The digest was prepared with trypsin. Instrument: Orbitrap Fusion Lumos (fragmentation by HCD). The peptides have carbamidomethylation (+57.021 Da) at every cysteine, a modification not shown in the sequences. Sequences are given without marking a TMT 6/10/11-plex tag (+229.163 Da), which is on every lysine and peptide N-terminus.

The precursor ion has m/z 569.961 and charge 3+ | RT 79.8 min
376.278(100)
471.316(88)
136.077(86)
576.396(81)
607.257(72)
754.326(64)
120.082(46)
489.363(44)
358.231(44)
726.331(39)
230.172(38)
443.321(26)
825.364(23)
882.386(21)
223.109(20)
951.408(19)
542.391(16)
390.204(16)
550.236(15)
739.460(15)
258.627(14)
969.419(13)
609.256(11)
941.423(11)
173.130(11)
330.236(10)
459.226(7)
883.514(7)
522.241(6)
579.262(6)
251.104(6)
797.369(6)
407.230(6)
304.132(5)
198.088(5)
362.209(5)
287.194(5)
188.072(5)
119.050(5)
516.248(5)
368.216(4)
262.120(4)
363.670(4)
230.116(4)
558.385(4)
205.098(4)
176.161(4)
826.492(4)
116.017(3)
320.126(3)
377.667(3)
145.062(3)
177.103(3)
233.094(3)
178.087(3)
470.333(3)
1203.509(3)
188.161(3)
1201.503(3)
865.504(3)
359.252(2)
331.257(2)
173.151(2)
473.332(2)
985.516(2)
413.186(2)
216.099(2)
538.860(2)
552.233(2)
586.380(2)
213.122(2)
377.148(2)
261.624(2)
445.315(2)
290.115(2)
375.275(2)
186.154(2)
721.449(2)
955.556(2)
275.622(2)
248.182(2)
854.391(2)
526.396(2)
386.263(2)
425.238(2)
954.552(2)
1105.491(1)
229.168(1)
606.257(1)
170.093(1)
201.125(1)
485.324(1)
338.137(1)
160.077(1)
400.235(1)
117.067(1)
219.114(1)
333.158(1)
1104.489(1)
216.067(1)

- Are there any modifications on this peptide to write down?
  Modifications to report: none.

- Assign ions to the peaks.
  y1 = 376.28, y2 = 489.36, y3 = 576.40, y4 = 739.46, y5 = 826.49, y6 = 883.51, y7 = 954.55, b1 = 390.20, b2 = 550.24, b3 = 607.26, b4 = 754.33, b5 = 825.36, b6 = 882.39, b7 = 969.42, y1-NH3 = 359.25, y3-H2O = 558.39, y4-H2O = 721.45, y6-H2O = 865.50, b7-H2O = 951.41, b9-H2O = 1201.50, a1 = 362.21, a2 = 522.24, a3 = 579.26, a4 = 726.33, a5 = 797.37, a6 = 854.39, a7 = 941.42, GS-CO internal = 117.07, GS internal = 145.06, SI-CO internal = 173.13, GF-CO internal = 177.10, AGS-H2O internal = 198.09, SI internal = 201.13, GF internal = 205.10, AGS internal = 216.10, FA internal = 219.11, SY-CO internal = 223.11, SY-H2O internal = 233.09, SY internal = 251.10, SYS-H2O internal = 320.13, GFAG internal = 333.16, SYS internal = 338.14, Imm-F = 120.08, Imm-Y = 136.08, intact tag = 230.17, y7 isotope = 955.56

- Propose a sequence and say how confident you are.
  CCGFAGSYSIK (firm)

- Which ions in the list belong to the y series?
  y1, y2, y3, y4, y5, y6 and y7.